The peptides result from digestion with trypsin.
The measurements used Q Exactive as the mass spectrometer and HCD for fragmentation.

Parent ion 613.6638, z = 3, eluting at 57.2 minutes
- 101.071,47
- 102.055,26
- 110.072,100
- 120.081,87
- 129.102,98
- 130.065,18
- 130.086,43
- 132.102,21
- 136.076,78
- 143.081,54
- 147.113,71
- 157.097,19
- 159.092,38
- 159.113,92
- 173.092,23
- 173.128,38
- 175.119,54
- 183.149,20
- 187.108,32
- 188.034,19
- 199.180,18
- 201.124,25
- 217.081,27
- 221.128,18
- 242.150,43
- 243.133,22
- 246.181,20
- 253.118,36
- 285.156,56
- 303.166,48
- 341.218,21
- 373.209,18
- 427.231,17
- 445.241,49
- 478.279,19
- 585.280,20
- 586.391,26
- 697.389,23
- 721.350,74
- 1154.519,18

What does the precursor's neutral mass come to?
Applying (m/z − 1.00728) × 3 yields 1837.970 Da.

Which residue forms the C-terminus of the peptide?
It is lysine (K).

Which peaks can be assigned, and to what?
110.07 = Imm-H, 129.10 = a2, 147.11 = y1, 101.07 = Imm-Q, 242.15 = internal-GIA, 130.09 = y1-NH3, 173.13 = y3^2+, 102.06 = Imm-E, 586.39 = y5, 341.22 = b4, 246.18 = y2, 157.10 = b2, 478.28 = b5, 1154.52 = b11

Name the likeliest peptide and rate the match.
* VGIAHVM(+15.99)ADEDVIQVVK - almost certain, 99%

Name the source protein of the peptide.
AT06125p (Dmel\CG6195, Q9VDV2), residues 346 to 362.

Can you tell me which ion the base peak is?
Peak at m/z 110.072, assigned Imm-H: the immonium ion of histidine.

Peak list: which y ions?
y1, y2, y3 and y5.